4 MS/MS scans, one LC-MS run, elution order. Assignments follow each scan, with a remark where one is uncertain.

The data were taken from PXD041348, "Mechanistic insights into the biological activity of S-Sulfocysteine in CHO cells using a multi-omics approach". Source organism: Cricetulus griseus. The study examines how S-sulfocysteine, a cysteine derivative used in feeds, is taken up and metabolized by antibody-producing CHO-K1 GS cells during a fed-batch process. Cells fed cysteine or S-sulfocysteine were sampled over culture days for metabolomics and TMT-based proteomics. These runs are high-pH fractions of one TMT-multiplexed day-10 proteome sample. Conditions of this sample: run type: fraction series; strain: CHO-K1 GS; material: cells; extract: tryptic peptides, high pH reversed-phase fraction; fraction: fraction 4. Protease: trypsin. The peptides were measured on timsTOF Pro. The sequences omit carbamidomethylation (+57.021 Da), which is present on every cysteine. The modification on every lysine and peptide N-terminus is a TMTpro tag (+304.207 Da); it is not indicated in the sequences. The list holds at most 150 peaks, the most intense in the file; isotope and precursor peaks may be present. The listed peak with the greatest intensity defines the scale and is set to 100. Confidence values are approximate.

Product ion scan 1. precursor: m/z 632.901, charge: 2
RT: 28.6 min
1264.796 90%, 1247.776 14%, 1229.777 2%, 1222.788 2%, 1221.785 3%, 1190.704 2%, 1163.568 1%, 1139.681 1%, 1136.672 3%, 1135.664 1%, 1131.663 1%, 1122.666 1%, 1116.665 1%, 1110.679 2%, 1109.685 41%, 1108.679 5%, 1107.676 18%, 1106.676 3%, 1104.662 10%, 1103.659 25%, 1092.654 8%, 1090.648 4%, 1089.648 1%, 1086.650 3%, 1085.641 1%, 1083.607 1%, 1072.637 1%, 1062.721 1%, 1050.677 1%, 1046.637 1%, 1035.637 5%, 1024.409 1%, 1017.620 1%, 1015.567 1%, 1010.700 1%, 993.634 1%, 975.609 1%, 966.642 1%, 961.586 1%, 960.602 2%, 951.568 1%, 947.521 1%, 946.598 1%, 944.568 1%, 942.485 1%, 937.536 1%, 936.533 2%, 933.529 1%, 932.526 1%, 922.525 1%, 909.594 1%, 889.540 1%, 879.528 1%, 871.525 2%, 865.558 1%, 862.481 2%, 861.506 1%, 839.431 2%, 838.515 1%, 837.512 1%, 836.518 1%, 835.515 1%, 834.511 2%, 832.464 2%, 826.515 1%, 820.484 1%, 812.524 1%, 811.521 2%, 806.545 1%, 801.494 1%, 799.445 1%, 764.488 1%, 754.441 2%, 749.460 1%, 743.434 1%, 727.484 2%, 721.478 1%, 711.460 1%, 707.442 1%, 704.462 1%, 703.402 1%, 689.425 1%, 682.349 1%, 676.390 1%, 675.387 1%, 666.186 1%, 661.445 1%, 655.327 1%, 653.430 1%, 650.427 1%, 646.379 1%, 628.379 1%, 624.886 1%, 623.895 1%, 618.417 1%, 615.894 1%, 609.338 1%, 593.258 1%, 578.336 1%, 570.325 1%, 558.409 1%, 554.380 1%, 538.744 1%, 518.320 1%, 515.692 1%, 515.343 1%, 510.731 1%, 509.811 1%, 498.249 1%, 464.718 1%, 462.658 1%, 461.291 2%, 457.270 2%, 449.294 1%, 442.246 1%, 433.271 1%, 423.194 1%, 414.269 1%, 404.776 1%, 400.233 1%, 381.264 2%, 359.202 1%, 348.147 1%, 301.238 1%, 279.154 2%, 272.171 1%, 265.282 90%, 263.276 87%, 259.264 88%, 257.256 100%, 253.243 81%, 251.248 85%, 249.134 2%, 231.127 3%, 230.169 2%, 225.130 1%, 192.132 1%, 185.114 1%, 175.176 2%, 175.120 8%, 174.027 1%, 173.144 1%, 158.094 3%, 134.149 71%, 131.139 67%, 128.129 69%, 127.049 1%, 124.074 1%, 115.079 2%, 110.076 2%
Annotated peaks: none made
Peptide call: no peptide assigned

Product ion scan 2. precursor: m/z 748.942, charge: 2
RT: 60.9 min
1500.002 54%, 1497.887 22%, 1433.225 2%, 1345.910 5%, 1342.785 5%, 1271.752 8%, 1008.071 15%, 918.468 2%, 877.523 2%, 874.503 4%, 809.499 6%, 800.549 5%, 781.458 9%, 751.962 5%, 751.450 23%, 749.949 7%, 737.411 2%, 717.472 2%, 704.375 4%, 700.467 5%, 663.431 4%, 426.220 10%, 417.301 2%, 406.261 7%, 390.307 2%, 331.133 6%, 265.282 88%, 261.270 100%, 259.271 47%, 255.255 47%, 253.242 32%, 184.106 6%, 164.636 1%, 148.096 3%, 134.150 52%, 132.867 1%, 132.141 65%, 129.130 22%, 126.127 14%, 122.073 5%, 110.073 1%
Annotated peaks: none made
Peptide call: no peptide assigned

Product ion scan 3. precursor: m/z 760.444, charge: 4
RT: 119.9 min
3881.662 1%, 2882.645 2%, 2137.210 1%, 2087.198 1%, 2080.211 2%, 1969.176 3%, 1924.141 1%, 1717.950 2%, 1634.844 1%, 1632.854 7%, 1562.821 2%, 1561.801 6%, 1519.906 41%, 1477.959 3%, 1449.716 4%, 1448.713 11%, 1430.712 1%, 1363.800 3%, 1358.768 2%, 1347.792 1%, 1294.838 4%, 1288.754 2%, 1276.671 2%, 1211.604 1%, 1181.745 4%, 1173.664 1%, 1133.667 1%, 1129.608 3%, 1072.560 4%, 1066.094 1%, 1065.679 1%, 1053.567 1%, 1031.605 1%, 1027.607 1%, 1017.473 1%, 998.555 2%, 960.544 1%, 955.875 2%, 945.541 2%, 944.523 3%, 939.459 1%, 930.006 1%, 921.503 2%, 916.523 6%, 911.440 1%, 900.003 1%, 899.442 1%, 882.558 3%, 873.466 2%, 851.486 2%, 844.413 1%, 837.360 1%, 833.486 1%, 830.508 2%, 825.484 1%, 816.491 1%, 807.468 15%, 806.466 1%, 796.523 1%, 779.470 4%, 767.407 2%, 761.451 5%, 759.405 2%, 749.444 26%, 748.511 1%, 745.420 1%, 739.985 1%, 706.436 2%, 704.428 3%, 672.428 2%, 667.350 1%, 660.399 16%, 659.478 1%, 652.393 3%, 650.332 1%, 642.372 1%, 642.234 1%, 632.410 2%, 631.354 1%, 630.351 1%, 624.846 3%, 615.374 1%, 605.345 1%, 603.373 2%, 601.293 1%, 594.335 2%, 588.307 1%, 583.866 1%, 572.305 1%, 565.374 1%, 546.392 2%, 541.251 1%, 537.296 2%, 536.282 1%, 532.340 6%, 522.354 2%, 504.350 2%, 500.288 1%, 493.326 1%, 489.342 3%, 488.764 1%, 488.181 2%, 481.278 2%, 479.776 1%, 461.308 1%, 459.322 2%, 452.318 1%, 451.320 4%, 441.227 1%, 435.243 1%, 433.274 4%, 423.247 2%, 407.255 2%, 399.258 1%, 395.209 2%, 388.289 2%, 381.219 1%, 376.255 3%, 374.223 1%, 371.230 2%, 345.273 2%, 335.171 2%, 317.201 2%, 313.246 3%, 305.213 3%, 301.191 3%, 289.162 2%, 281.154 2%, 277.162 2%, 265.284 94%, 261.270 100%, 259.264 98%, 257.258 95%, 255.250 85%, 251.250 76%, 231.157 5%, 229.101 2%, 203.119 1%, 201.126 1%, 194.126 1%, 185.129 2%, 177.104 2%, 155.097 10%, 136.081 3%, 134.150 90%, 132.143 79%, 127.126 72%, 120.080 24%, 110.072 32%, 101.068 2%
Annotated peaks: none made
Peptide call: none found
Part of the spectrum fits: QVQFHQGFGDLAILKPSNK, 4+, precursor 760.70. Ions: y1 451.320, b2 532.340, y3 652.393, b3 660.399, y4 749.444, b4 807.468, b5 944.523, b7 1129.608, y5 1181.745, b8 1276.671, y6 1294.838, b11 1561.801, b12 1632.854

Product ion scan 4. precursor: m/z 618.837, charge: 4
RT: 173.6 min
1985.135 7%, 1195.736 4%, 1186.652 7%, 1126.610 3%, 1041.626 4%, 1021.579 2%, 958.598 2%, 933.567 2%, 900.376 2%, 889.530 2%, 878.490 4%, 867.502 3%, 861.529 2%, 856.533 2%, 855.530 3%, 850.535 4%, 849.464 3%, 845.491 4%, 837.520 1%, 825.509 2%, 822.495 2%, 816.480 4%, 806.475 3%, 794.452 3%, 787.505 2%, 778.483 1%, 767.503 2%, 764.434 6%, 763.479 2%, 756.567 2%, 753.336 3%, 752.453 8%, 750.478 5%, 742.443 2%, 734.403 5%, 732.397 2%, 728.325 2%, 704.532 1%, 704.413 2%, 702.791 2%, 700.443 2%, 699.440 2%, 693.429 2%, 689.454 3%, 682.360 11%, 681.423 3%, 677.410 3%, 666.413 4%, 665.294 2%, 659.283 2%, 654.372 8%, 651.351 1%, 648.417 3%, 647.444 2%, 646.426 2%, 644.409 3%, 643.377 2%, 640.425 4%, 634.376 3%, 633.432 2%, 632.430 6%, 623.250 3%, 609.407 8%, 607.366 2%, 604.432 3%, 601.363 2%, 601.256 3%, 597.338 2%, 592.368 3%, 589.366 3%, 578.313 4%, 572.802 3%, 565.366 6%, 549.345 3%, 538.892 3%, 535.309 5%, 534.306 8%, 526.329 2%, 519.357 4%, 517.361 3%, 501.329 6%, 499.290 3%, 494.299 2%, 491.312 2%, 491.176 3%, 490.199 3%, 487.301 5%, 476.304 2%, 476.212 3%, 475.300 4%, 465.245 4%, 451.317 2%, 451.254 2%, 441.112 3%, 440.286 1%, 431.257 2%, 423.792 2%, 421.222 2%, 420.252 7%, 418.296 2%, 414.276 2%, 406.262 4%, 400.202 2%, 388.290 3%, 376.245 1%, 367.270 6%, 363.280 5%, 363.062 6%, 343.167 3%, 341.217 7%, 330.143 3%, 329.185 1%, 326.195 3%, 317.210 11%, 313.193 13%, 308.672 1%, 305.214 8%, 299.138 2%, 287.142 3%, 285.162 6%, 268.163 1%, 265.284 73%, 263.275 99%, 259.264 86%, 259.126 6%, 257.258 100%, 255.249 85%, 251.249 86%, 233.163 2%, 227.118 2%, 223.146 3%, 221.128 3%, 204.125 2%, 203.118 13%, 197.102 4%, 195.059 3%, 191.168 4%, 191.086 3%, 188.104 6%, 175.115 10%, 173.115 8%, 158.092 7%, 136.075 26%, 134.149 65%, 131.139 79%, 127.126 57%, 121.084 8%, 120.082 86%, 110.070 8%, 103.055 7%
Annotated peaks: none made
Peptide call: unassigned